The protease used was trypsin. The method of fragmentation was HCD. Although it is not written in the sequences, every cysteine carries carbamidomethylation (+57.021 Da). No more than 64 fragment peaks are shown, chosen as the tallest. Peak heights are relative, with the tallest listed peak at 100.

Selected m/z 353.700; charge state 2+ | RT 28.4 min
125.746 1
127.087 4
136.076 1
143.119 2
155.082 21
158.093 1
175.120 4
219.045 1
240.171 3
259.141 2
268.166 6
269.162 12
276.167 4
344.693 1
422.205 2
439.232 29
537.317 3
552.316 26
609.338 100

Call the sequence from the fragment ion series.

The precursor is at m/z 353.700, its charge is 2+, and its neutral mass is 705.385 Da.

y series read C-terminus first; origin at water plus a proton (19.018):
y1 175.120: +156.102 = R
y2 276.167: +101.047 = T
y3 439.232: +163.065 = Y
y4 552.316: +113.084 = L/I
y5 609.338: +57.022 = G
Gap between the last y ion and the whole peptide (MH+): 97.05 = P

b ions read from the N-terminal end; the starting point is a proton (1.007):
b2 155.082: +154.075 = perhaps G + P (order unknown)
b3 268.166: +113.084 = L/I
Subtract the last b ion from the whole peptide (MH+, less water): 420.22 = residues left unassigned

Match: PGIYTR, calculated mass 705.381 Da. Telling L from I takes more than these masses.

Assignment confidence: 0.99
Fragment matches: a2 at 127.087, Imm-Y at 136.076, b2 at 155.082, y1-NH3 at 158.093, y1 at 175.120, a3 at 240.171, y2-NH3 at 259.141, b3 at 268.166, y2 at 276.167, prec-H2O++ at 344.693, y3-NH3 at 422.205, y3 at 439.232, y4 at 552.316, y5 at 609.338